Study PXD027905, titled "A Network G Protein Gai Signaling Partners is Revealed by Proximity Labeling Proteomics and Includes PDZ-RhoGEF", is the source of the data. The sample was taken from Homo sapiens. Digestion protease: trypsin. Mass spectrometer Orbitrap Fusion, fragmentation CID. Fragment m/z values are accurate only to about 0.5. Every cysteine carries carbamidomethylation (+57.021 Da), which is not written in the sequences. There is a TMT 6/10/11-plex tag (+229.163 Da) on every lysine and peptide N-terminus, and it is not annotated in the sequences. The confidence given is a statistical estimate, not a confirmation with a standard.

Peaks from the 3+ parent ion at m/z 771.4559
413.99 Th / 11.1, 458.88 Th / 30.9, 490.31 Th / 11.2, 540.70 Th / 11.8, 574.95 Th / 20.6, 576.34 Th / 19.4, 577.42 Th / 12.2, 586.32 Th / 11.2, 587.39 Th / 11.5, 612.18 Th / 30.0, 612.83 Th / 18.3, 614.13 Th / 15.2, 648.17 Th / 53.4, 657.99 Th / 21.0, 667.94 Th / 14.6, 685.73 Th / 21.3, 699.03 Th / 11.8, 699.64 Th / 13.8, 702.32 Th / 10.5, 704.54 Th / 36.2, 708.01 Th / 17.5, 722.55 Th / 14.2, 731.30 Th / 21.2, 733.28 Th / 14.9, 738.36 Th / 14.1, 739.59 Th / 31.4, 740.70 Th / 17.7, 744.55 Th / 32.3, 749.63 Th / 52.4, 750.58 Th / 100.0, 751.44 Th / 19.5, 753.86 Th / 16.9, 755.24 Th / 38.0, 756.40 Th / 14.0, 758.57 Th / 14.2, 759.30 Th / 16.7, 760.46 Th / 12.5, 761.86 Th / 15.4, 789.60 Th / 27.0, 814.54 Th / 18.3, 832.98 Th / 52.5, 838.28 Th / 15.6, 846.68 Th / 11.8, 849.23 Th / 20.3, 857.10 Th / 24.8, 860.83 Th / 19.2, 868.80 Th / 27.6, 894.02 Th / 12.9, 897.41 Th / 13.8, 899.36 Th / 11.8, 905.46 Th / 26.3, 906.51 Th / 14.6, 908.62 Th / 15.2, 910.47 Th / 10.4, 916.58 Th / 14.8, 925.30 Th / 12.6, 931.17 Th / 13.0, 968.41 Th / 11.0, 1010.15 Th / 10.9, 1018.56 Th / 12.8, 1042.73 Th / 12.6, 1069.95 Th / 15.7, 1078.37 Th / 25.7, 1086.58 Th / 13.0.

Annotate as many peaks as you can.
| m/z | ion |
|---|---|
| 490.31 | y2 +NK |
| 905.46 | y6 |
| 1018.56 | y7 +L |
| 614.13 | y9^2+ +HA |
| 699.03 | y11^2+ +GL |
| 587.39 | b1 +K |
| 916.58 | b4 +ITD |
| 458.88 | b4^2+ |
| 1086.58 | b6 +GL |
| 612.18 | b7^2+ +H |
| 704.54 | b9^2+ +AL |
| 832.98 | b11^2+ +QE |
| 868.80 | b12^2+ +A |
| 648.17 | b8^2+ or y4 |
| 906.51 | y6 13C |

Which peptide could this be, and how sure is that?
KITDGLHALQEASNK 99%

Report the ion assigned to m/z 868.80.
m/z 868.80 represents b12^2+, namely the first 12 residues (KITDGLHALQEA), charge 2+.

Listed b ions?
b1, b4, b6, b7, b9, b11 and b12.

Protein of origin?
Structural maintenance of chromosomes protein 2 (SMC2, O95347), residues 354 to 368.